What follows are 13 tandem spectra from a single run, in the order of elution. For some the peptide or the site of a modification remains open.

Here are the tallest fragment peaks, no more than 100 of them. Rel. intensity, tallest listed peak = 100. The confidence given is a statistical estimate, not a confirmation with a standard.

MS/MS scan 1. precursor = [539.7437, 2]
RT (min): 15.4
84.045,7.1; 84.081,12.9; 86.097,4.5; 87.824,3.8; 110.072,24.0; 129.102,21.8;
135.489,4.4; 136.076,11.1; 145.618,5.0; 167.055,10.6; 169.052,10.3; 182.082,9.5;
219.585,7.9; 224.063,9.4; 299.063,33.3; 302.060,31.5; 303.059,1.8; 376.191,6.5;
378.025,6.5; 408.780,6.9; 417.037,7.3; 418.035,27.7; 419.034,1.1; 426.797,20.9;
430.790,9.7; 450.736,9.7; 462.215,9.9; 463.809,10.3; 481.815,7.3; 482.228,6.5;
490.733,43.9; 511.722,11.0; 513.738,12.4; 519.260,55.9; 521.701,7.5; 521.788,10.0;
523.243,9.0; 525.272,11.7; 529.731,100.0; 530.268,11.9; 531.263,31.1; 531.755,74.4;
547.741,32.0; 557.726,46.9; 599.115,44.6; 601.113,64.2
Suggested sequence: no reliable match

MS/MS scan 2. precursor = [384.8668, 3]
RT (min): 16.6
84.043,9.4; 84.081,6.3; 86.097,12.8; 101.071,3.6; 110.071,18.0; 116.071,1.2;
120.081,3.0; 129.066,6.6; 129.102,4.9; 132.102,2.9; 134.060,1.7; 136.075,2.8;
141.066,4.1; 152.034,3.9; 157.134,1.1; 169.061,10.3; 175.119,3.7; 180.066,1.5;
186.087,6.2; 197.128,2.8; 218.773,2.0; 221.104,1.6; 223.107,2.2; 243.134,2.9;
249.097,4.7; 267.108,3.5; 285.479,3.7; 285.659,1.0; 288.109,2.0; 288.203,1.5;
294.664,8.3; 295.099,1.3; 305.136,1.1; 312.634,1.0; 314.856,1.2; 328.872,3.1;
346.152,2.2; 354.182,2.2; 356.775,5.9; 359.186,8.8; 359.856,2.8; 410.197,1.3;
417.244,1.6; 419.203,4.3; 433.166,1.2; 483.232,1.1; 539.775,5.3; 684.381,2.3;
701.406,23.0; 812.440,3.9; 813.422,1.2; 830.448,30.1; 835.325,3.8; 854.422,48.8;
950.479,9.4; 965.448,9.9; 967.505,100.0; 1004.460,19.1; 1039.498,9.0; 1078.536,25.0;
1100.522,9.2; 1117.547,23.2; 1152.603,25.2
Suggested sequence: GQHEQRERL (0.98)
PTMs: none
Formula: C46H77N19O16
Calculated monoisotopic mass: 1151.5796 Da
Precursor error: -0.9 ppm
From protein: Ankyrin repeat domain-containing protein 54 (ANKRD54, Q6NXT1)
Order not fixed by the main ion series: G1-Q2, Q5-R6
Ions assigned:
y7	967.505
y6	830.448
y8-NH3	1078.536
y5	701.406
b8-NH3	1004.460
immonium H	110.071
immonium L/I	86.097
b2-NH3	169.061
y7-NH3	950.479
immonium E-H2O	84.043
b2	186.087
y8-NH3^2+	539.775
HE-H2O internal	249.097
y6-H2O	812.440
immonium Q	101.071
HE internal	267.108
y1	132.102
y5-NH3	684.381
y3	417.244
y2	288.203
y6-NH3	813.422
b3-H2O	305.136

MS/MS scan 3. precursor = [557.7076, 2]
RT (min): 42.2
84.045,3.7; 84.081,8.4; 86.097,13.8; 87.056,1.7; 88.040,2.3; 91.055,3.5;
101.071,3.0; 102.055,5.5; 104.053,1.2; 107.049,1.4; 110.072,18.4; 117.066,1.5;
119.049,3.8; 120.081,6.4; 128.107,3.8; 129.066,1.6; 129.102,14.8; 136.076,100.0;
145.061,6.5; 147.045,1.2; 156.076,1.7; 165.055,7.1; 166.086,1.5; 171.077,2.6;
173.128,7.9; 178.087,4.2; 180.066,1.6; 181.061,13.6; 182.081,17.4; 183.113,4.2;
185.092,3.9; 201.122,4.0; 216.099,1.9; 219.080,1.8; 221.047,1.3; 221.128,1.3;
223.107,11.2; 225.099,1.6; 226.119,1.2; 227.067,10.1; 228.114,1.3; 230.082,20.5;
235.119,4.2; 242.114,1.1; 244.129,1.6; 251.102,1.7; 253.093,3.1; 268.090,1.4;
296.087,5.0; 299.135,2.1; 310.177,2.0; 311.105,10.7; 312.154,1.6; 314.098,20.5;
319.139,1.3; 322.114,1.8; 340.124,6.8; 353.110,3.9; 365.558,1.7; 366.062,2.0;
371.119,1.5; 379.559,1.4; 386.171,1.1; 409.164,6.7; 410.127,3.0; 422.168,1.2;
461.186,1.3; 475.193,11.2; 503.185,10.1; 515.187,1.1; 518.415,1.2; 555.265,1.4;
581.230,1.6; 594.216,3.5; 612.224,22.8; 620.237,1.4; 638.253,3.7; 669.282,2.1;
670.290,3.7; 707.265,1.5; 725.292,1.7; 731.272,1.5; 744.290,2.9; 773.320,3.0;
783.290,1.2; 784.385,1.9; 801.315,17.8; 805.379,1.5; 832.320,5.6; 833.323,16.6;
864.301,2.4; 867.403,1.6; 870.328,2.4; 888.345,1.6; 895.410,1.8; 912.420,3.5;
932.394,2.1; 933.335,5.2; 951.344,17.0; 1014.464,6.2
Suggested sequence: no peptide assigned

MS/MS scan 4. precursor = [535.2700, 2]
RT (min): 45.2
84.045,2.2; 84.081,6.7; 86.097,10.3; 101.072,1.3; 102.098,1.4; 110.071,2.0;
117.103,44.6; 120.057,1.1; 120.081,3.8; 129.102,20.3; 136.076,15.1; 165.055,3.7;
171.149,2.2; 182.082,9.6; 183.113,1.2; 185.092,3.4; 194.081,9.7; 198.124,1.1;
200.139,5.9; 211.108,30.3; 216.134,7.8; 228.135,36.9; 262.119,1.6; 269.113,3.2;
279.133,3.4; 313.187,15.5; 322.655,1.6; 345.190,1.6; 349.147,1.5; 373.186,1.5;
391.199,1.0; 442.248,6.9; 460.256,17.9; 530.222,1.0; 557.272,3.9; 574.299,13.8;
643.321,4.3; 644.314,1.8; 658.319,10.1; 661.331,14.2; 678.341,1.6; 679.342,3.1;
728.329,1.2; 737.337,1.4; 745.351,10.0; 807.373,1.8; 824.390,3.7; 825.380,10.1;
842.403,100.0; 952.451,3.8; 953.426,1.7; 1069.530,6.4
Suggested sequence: VQPSKFNSY (0.98)
PTMs: none
Formula: C49H72N12O15
Calculated monoisotopic mass: 1068.5240 Da
Precursor error: +1.3 ppm
From protein: Lysine-specific demethylase 5C (KDM5C, P41229)
Order not fixed by the main ion series: V1-Q2, F6-N7
Ions assigned:
y7	842.403
b2	228.135
b2-NH3	211.108
PSKF internal	460.256
PSK internal	313.187
immonium Y	136.076
PSKFNS internal	661.331
PSKFN internal	574.299
y7-NH3	825.380
y5	658.319
y6	745.351
y1	182.082
SK internal	216.134
immonium K-NH3	84.081
precursor	1069.530
a2	200.139
immonium F	120.081
y8-H2O	952.451
y7-H2O	824.390
PS internal	185.092
y2	269.113
immonium Q-NH3	84.045
FN internal	262.119
immonium Q	101.072
y6-NH3	728.329
SK-H2O internal	198.124
y4	530.222

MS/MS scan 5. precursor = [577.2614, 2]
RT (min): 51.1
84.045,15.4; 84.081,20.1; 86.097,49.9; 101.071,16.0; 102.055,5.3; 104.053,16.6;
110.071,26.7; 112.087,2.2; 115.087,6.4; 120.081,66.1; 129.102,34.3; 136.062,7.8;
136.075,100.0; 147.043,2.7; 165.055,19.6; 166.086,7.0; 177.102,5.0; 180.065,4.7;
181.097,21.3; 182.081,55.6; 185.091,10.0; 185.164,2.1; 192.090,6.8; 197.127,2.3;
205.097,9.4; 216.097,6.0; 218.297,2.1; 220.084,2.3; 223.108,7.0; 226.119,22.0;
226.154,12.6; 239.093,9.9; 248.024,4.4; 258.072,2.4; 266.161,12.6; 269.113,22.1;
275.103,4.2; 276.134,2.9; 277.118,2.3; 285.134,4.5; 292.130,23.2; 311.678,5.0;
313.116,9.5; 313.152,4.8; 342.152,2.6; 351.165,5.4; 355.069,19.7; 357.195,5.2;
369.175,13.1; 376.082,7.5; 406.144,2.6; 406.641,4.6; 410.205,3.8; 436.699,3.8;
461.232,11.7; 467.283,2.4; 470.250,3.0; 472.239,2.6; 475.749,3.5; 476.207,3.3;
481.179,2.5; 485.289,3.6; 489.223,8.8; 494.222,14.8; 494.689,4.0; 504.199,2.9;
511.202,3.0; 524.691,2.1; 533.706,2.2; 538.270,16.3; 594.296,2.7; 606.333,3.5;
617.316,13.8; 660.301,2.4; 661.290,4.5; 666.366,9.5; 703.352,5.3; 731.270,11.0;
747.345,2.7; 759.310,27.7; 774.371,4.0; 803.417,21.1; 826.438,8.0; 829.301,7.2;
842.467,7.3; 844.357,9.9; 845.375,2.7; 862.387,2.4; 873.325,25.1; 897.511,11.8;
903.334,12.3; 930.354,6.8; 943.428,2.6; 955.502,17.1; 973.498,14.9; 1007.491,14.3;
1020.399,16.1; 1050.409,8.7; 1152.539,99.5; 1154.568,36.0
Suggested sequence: YQPSPSPQSY (0.80)
Ions assigned:
immonium Y	136.075
y1	182.081
b2	292.130
y2	269.113
immonium Q	101.071
immonium Q-NH3	84.045
y4	494.222
y6-NH3	661.290
b2-NH3	275.103
b4	476.207
y7-H2O	747.345
y8-NH3	845.375
y8	862.387
b6	660.301
Another precursor seems to contribute: FGFHKPKMY/2 at m/z 577.80, with b2 205.097, b4 489.223, y4 538.270, b5 617.316, y5 666.366, y6 803.417, b7 842.467

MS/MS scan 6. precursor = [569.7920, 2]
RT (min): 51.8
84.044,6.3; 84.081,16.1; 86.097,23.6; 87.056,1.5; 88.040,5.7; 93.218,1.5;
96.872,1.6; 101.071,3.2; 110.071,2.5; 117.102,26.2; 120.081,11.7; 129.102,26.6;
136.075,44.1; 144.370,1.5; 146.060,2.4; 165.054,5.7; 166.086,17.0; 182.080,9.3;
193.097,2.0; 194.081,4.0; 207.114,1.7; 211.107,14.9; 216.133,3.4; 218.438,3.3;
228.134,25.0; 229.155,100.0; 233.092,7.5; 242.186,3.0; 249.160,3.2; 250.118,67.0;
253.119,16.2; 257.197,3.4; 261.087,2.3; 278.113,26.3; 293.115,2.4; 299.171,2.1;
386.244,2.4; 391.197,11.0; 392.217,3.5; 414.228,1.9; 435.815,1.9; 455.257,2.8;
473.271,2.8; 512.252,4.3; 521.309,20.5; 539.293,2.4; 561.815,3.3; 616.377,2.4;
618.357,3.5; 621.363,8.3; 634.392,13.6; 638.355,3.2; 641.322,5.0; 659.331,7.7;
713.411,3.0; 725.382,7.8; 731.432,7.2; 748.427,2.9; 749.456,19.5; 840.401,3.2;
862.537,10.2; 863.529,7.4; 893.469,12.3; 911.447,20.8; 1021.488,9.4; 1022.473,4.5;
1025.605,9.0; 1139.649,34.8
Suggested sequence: VQADSKGTVSF (0.95)
PTMs: none
Formula: C49H79N13O18
Calculated monoisotopic mass: 1137.5666 Da
Precursor error: +2.5 ppm
From protein: Syntaxin-binding protein 4 (STXBP4, Q6ZWJ1)
Order not fixed by the main ion series: V1-Q2, K6-V9
Ions assigned:
b2	228.134
y9	911.447
y1	166.086
y2	253.119
immonium K-NH3	84.081
b2-NH3	211.107
immonium F	120.081
y10-H2O	1021.488
y7	725.382
immonium Q-NH3	84.044
immonium D	88.040
y10-NH3	1022.473
y6	638.355
immonium Q	101.071
b3	299.171
Another precursor seems to contribute: NYIKKTYPL/2 at m/z 570.33, with y2 229.155, b2 278.113, b3 391.197, y3 392.217, y5 621.363, y6 749.456, y7 862.537, y8 1025.605

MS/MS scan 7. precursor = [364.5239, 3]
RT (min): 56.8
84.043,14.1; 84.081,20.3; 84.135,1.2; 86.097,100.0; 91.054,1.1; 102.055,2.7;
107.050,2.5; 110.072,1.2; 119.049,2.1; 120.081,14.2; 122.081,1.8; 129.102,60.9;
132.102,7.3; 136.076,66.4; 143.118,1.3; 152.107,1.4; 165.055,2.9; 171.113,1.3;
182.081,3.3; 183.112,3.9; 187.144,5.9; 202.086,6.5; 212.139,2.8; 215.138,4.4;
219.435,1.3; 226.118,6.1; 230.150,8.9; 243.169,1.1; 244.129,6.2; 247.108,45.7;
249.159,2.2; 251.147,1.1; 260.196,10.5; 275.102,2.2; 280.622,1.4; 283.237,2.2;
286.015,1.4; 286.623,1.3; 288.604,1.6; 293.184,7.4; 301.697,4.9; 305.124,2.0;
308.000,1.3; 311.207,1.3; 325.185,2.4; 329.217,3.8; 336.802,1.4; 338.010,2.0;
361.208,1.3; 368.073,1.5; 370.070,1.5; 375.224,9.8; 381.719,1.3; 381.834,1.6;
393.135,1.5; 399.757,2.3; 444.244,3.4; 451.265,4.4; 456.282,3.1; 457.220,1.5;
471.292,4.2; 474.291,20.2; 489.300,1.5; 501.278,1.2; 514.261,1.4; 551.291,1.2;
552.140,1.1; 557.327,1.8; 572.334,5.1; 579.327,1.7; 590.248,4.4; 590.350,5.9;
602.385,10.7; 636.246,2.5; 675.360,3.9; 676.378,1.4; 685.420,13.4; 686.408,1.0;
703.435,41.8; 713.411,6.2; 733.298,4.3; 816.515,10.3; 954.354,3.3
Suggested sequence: no reliable match

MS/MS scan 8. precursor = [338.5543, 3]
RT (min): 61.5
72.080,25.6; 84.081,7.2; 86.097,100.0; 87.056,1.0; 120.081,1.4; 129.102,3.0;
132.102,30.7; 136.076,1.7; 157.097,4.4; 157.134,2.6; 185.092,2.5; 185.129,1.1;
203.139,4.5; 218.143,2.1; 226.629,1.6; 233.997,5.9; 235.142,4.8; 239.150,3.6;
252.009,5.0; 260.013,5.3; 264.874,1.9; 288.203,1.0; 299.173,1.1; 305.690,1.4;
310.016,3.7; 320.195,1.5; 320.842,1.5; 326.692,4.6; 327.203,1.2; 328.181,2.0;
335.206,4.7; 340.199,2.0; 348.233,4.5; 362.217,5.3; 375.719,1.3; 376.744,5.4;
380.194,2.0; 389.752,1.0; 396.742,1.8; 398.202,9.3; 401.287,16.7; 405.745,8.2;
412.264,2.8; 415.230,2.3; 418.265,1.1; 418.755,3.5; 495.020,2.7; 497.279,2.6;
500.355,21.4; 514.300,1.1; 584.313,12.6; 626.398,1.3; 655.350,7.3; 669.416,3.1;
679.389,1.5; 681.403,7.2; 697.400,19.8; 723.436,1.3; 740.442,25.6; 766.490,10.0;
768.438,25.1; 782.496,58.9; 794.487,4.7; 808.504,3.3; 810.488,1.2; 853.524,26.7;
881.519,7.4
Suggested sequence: no confident match

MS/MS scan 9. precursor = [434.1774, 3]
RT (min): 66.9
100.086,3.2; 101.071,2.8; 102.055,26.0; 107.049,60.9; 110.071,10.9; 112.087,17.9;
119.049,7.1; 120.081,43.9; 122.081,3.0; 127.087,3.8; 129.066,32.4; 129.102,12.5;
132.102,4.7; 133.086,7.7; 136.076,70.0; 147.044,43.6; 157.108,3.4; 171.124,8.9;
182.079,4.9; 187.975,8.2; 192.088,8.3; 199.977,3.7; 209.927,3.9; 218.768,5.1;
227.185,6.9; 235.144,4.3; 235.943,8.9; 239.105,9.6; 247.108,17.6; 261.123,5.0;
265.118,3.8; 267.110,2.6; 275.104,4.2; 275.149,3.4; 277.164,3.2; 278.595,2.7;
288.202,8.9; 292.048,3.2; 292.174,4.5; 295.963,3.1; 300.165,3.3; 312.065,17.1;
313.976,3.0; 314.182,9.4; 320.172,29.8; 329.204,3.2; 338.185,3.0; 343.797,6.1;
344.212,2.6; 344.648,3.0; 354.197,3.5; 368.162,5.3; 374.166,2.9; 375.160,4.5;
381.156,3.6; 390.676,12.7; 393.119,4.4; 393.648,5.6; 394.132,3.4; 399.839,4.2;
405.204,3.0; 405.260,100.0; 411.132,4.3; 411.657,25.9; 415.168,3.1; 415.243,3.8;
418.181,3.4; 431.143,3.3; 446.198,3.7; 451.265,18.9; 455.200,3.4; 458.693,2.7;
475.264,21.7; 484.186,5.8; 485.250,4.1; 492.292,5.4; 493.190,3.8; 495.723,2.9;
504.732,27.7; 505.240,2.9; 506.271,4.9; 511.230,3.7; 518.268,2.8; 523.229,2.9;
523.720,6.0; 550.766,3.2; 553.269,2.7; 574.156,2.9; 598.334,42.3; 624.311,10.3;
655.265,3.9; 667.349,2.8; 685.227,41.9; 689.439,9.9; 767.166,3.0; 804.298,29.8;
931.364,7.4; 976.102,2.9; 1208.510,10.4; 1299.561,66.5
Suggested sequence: not identified

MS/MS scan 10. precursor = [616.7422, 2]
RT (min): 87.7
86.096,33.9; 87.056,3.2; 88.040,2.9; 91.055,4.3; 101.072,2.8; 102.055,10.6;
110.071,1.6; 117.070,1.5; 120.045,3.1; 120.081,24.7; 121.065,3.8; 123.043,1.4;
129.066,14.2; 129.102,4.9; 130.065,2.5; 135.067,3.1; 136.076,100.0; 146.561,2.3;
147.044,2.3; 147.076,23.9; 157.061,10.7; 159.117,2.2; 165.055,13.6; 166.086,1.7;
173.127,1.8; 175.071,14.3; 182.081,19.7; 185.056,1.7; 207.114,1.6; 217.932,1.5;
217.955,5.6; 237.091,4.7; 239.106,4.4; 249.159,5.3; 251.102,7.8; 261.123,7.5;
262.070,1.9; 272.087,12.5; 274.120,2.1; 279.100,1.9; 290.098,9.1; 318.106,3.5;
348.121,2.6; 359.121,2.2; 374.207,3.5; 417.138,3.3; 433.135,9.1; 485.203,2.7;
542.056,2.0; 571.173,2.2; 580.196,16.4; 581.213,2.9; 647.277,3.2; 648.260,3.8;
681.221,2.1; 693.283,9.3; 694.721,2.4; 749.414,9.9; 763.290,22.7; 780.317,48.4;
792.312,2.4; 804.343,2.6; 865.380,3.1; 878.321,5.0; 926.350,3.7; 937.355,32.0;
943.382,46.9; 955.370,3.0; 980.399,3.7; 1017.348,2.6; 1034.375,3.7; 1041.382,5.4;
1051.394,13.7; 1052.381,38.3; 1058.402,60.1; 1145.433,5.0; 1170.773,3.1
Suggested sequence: unassigned

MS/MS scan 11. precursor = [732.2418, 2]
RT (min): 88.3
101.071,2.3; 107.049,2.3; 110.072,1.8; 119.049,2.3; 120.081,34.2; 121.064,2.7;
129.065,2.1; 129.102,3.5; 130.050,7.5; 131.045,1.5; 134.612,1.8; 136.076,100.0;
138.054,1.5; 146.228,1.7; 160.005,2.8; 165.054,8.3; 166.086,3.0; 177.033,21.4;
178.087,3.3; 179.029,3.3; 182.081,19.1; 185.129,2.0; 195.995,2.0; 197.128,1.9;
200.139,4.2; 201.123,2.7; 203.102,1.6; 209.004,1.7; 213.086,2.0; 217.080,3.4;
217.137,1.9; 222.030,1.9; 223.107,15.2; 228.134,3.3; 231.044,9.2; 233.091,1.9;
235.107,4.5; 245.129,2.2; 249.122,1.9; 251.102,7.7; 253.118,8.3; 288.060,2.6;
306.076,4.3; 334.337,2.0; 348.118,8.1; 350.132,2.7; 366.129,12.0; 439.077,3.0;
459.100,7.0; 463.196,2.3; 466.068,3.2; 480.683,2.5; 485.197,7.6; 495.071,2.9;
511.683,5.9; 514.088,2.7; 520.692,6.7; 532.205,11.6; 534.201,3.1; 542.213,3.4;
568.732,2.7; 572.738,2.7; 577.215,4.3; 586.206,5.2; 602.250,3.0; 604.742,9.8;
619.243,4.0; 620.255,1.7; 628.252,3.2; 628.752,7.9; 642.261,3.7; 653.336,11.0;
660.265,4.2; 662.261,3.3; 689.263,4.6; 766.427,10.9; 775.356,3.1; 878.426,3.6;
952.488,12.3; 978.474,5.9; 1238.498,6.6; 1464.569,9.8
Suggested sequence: no reliable match

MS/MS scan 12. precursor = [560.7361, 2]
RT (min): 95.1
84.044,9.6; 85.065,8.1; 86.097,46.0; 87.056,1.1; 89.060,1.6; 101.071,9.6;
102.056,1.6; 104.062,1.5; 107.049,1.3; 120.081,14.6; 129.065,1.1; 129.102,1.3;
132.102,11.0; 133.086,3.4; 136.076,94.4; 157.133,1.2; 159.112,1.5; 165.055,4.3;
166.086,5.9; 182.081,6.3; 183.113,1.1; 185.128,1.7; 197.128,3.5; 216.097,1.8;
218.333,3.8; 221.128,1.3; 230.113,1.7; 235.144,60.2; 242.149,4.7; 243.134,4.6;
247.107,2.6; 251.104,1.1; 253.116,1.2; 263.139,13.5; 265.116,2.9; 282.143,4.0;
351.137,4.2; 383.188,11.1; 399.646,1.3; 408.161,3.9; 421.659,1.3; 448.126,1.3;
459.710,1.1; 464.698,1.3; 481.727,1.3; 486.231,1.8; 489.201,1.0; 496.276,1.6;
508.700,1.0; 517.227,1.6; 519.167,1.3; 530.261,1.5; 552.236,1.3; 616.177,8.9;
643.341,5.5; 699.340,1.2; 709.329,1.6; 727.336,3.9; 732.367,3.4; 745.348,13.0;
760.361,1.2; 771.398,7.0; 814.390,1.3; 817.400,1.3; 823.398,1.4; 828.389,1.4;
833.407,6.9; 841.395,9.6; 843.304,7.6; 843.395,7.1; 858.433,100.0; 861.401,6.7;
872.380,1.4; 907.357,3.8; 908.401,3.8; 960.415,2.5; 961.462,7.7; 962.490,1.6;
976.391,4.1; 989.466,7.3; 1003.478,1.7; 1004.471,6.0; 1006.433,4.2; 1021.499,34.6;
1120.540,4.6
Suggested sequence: none found

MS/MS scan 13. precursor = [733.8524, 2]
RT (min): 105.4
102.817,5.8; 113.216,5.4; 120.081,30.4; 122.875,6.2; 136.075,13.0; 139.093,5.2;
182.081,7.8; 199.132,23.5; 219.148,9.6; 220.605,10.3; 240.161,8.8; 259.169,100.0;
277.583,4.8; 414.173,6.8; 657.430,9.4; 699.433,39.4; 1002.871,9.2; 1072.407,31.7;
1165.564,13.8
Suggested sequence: no reliable match

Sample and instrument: Taxon: Homo sapiens. Experimental condition: extract: MHC class I immunoprecipitated peptides. Measurement was carried out with no protease digestion. The mass spectrometer used for acquisition was orbitrap.